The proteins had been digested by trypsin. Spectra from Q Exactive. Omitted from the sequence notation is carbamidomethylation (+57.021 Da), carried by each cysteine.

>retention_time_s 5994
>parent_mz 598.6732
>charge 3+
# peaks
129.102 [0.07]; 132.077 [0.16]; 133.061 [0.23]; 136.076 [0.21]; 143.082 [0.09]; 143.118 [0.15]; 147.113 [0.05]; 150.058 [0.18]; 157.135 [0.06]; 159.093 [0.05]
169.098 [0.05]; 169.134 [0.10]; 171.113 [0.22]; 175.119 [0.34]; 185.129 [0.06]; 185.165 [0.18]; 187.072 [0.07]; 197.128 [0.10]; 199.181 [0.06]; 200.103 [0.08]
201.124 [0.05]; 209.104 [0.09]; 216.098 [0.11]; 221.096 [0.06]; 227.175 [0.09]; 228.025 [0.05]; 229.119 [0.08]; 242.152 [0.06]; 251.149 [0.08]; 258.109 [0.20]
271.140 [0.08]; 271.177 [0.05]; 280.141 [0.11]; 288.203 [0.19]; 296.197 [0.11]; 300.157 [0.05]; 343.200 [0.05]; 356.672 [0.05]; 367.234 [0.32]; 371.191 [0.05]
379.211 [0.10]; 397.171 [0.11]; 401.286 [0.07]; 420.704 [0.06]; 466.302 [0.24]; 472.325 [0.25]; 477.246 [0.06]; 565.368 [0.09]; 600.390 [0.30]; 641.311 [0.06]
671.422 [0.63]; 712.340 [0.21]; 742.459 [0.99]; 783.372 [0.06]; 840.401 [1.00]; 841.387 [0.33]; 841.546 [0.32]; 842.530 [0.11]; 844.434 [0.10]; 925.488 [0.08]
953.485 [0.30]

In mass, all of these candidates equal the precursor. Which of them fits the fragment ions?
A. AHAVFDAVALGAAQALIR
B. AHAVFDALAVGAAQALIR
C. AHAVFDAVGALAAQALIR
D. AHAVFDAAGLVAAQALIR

(D)

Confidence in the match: 99%
Annotation:
- AA internal, 143.08
- AV-CO internal, 143.12
- AL-CO internal, 157.14
- AV internal, 171.11
- y1+, 175.12
- AL internal, 185.13
- DA internal, 187.07
- LI-CO internal, 199.18
- AQ internal, 200.10
- b2+, 209.10
- LI internal, 227.18
- AGL internal, 242.15
- DAA internal, 258.11
- AAQ internal, 271.14
- y2-NH3+, 271.18
- b3+, 280.14
- y2+, 288.20
- b7++, 356.67
- b4+, 379.21
- y3+, 401.29
- b9++, 420.70
- y4+, 472.33
- b10++, 477.25
- y5+, 600.39
- b6+, 641.31
- y6+, 671.42
- b7+, 712.34
- y7+, 742.46
- b8+, 783.37
- b9+, 840.40
- a10+, 925.49
- b10+, 953.49